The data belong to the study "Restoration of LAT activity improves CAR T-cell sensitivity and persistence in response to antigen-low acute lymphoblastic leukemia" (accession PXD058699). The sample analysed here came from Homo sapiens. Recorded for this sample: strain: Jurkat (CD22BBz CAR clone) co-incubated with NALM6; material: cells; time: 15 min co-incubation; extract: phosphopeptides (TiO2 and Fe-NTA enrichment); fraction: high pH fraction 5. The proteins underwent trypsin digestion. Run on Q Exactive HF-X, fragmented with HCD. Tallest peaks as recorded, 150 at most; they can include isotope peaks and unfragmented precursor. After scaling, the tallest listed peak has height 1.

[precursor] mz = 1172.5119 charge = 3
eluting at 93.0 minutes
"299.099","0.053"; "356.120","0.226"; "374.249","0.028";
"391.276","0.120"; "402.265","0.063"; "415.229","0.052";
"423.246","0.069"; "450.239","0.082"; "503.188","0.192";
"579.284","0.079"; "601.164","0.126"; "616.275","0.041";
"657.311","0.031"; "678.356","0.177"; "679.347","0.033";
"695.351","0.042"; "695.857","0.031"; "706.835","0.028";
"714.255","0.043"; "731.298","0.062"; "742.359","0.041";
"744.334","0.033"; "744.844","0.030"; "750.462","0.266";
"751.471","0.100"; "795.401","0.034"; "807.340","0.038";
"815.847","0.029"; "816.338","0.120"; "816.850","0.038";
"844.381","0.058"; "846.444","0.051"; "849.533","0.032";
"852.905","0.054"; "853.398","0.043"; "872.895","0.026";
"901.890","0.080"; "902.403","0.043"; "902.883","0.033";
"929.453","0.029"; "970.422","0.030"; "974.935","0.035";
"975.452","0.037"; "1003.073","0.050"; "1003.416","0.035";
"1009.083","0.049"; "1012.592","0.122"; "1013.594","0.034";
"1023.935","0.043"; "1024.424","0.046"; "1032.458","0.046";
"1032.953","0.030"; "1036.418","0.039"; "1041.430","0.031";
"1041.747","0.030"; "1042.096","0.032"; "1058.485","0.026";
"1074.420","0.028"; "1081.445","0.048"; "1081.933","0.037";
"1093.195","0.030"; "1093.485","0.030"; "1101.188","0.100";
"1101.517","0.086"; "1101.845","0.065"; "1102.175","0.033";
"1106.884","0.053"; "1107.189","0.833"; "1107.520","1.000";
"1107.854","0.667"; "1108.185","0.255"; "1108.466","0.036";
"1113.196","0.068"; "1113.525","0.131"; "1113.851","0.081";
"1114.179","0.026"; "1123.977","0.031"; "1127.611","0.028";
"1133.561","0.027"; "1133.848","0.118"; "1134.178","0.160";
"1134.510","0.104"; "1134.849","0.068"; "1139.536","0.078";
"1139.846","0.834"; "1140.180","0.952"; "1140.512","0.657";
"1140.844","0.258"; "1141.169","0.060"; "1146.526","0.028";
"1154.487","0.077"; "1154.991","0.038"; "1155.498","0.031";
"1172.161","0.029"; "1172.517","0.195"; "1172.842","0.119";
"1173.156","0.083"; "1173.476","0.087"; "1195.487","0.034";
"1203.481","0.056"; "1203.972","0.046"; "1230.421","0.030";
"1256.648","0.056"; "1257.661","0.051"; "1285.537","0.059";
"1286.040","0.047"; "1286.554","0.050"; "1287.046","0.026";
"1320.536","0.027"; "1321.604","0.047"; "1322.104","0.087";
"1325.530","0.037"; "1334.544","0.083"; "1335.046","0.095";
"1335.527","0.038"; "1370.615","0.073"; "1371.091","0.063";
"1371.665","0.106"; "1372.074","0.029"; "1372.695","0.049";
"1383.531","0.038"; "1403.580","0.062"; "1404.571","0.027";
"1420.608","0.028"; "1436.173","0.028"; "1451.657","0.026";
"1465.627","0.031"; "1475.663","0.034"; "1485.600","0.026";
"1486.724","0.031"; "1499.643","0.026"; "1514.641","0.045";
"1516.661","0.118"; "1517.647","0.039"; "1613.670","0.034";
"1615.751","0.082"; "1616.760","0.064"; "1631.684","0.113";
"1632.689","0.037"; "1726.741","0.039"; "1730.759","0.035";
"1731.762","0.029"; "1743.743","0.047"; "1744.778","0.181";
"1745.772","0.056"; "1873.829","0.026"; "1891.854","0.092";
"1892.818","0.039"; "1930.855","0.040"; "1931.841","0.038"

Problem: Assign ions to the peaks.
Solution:
y3 +PLR(+6)	391.28
y6 +PYV	750.46
y7 +V	849.53
y8 +Y	1012.59
y9 +D	1127.61
y10 +E	1256.65
y11 +D	1371.67
y12 +D	1486.72
y13 +E	1615.75
y14 +D	1730.76
y16 +AE	1930.86
y22++	1335.53
b4	450.24
b5 +E	579.28
b6 +V	678.36
b8 +PA	846.44
b24++	1383.53
y3-NH3	374.25
y24-H3PO4++	1370.62
b14-H3PO4++	744.33
b16-H3PO4++	844.38
b17-H3PO4++	901.89
b19-H3PO4++	1023.94
b20-H3PO4++	1081.45
b22-H3PO4++	1203.48
b24-H3PO4++	1334.54
precursor-H3PO4+++	1139.85
y6 isotope	751.47
y8 isotope	1013.59
precursor-H3PO4+++ isotope	1140.18
precursor-H3PO4+++ 2nd isotope	1140.51
precursor-H3PO4+++ 3rd isotope	1140.84
y10 isotope	1257.66
b24-H3PO4++ isotope	1335.05
y13 isotope	1616.76
y14 isotope	1731.76

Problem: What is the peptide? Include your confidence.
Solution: AR(+6)TDEVPAGGS(ph)R(+6)S(ph)EAEDEDDEDYVPYVPLR(+6)
Reliability: 99%

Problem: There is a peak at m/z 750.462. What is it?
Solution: What appears at m/z 750.462 is y6, namely the last 6 residues (PYVPLR), charge 1+.